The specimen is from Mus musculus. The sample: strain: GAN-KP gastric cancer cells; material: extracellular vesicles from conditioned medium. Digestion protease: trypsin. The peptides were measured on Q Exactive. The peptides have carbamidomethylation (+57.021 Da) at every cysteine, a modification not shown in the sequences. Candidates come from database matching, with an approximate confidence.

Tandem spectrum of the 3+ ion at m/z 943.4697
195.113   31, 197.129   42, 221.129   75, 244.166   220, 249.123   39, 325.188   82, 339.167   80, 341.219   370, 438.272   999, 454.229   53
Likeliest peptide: TFPVQEYFLEDCIQMTQFIPPPK
Assignment confidence: 60%
Ion assignments: int. PP at 195.113, int. PV at 197.129, a2 at 221.129, y2 at 244.166, b2 at 249.123, int. PVQ at 325.188, y3 at 341.219, y4 at 438.272, int. PVQE at 454.229